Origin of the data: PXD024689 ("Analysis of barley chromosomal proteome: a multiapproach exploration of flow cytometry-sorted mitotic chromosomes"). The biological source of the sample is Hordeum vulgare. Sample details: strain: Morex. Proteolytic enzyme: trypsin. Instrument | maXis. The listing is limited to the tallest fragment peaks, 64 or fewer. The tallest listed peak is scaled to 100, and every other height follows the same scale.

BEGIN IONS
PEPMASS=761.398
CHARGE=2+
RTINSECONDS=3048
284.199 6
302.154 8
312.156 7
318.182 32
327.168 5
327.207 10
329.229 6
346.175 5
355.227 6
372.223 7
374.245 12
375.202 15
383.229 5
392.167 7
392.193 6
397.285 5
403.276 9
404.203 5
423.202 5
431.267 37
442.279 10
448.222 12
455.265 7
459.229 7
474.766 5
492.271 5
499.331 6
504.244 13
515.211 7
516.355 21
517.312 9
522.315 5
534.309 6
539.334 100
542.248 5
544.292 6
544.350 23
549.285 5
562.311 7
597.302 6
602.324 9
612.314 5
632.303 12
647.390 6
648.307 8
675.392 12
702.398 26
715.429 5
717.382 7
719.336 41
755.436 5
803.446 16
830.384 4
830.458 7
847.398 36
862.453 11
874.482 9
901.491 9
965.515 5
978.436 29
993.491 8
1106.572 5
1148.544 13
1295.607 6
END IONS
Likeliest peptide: LLFGLMQSQEEAR (firm, 99%)
Modified residues: none | Elemental formula: C66H108N18O21S | Intensity explained: 44% | Backbone bonds with an ion: 9 of 12 | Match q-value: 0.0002 | Protein's organism: Hordeum vulgare | Neutral mass: 1520.781 Da | Stretches of unproven order: E11-R13
Identified fragments: y3 (375.20), y4 (504.24), y5 (632.30), y6 (719.34), y7 (847.40), y8 (978.44), y10 (1148.54), y11 (1295.61), y11++ (648.31), b3 (374.25), b4 (431.27), b5 (544.35), b6 (675.39), b7 (803.45), a5 (516.36), int GLM (302.15), int LFG (318.18)